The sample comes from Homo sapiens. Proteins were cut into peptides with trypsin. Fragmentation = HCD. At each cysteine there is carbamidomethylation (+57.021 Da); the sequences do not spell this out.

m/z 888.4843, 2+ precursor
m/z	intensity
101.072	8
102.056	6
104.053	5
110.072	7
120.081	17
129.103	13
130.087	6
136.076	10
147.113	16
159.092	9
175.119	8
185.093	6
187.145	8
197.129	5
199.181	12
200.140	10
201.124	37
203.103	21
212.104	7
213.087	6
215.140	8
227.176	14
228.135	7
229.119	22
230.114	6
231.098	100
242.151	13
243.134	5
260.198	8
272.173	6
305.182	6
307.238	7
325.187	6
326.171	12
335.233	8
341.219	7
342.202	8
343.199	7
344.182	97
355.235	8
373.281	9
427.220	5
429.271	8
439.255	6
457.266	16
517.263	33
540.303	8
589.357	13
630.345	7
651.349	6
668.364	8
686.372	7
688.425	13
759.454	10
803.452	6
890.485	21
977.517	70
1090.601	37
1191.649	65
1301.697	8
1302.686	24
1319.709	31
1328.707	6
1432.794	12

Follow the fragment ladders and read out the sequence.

A precursor at m/z 888.4843 with charge 2+ means a neutral mass of 1774.954 Da.

y series, read from the C-terminus, starting from water plus a proton (19.018):
y1 147.113: +128.095 = K
y2 260.198: +113.085 = L/I
y3 373.281: +113.083 = L/I
y5 589.357: +216.076 = tentatively D + T, or E + S, order unknown
y6 688.425: +99.068 = V
y7 803.452: +115.027 = D
y8 890.485: +87.033 = S
y9 977.517: +87.032 = S
y10 1090.601: +113.084 = L/I
y11 1191.649: +101.048 = T
y12 1319.709: +128.060 = Q
y13 1432.794: +113.085 = L/I
Step from the final y ion to the whole peptide (MH+): 343.17 = residues left unassigned

Reading the b ions from the N-terminus, with a proton (1.007) as the start:
b2 231.098: +230.091 = tentatively E + T, or M + V, order unknown
b3 344.182: +113.084 = L/I
b4 457.266: +113.084 = L/I
b6 686.372: +229.106 = tentatively Q + T, order unknown

From these steps alone: <230.091>LLQTLSSDV<216.076>LLK. Leu and Ile weigh the same, so both are written L.

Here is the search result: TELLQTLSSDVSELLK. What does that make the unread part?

TE weighs 230.090, for the gap of 230.091.
SE weighs 216.075, for the gap of 216.076.
Its calculated mass is 1774.956 Da, and the precursor gives 1774.954.

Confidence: 99%
Fragment annotation: 101.072 (Q immonium) | 102.056 (E immonium) | 129.103 (y1-H2O) | 130.087 (y1-NH3) | 147.113 (y1) | 187.145 (TL-CO internal) | 197.129 (TL-H2O internal) | 199.181 (LL-CO internal) | 201.124 (LS internal) | 203.103 (a2) | 212.104 (QT-H2O internal) | 213.087 (b2-H2O) | 215.140 (TL internal) | 227.176 (LL internal) | 230.114 (QT internal) | 231.098 (b2) | 242.151 (LQ internal) | 243.134 (EL internal) | 260.198 (y2) | 325.187 (LQT-H2O internal) | 326.171 (b3-H2O) | 343.199 (LQT internal) | 344.182 (b3) | 355.235 (LLQ internal) | 373.281 (y3) | 429.271 (a4) | 439.255 (b4-H2O) | 457.266 (b4) | 589.357 (y5) | 651.349 (y12-H2O(2+)) | 668.364 (b6-H2O) | 686.372 (b6) | 688.425 (y6) | 803.452 (y7) | 890.485 (y8) | 977.517 (y9) | 1090.601 (y10) | 1191.649 (y11) | 1301.697 (y12-H2O) | 1302.686 (y12-NH3) | 1319.709 (y12) | 1432.794 (y13)